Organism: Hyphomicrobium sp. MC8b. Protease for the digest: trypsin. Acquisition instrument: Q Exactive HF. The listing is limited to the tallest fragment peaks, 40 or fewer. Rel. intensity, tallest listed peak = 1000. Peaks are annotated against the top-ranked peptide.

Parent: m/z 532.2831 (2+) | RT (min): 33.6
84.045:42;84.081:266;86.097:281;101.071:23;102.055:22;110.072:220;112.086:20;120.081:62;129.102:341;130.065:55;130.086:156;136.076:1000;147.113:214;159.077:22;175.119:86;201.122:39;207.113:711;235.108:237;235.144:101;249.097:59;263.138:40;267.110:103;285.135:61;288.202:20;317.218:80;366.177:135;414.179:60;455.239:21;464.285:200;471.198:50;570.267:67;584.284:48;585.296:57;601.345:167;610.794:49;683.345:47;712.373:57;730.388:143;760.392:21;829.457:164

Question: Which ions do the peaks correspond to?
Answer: 84.045 imm. E-H2O, 84.081 imm. K-NH3, 86.097 imm. L/I, 102.055 imm. E, 110.072 imm. H, 120.081 imm. F, 129.102 y(1)-H2O, 130.086 y(1)-NH3, 136.076 imm. Y, 147.113 y(1), 207.113 a(2), 235.108 b(2), 235.144 int YV-CO, 249.097 int EH-H2O, 263.138 int YV, 267.110 int EH, 285.135 int HF, 317.218 y(3), 366.177 int VEH, 414.179 int EHF, 455.239 int HFGI, 464.285 y(4), 471.198 int EHFG, 601.345 y(5), 712.373 y(6)-H2O, 730.388 y(6), 829.457 y(7)

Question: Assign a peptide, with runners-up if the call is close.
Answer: AYVEHFGIK
Chance of being right: 99%
Alternatives: n/a

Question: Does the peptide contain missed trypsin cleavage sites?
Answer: It has none.